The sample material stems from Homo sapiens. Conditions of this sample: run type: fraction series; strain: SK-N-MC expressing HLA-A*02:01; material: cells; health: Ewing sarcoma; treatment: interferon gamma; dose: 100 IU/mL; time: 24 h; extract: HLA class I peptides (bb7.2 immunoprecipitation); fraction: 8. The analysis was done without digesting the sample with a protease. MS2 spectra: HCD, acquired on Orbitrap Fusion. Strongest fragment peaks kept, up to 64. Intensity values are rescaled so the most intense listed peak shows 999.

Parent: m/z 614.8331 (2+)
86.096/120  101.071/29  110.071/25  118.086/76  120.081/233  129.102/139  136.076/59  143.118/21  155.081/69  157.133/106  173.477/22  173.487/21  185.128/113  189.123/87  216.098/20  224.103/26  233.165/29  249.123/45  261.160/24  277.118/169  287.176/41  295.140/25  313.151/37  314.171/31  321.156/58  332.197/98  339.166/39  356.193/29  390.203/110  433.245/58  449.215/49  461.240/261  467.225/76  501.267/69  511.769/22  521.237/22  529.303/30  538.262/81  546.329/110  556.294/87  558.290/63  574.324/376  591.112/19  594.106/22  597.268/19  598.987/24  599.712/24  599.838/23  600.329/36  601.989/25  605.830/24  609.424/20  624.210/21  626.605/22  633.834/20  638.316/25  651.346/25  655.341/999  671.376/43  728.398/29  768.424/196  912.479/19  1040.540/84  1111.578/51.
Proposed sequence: ALFELPGPSQAV [0.99]
PTMs: none; Formula: C57H89N13O17; Monoisotopic mass: 1227.6499 Da; Precursor mass error: +1.4 ppm; Intensity explained: 80%; Cleavages seen: 9 of 11; Observed mass: 1227.652 Da
Peak identities: y1 +V = 118.086, y2 +A = 189.123, y5 +PSQ = 501.267, y6 +G = 558.290, y7 +P = 655.341, y8 +L = 768.424, b2 +AL = 185.128, b3 +F = 332.197, b4 +E = 461.240, b5 +L = 574.324, b6 +P = 671.376, b7 +G = 728.398, b9 +PS = 912.479, b10 +Q = 1040.540, b11 +A = 1111.578, y7-NH3 = 638.316, a2 = 157.133, a4 = 433.245, a5 = 546.329, precursor-H2O(2+) = 605.830, internal PG = 155.081, internal SQ = 216.098, internal LF-CO = 233.165, internal FE-CO = 249.123, internal LF = 261.160, internal FE = 277.118, internal PSQ-H2O = 295.140, internal PSQ = 313.151, internal PGPS = 339.166, internal LFE = 390.203, internal PGPSQ = 467.225, internal PGPSQA = 538.262, Imm-L/I = 86.096, Imm-Q = 101.071, Imm-F = 120.081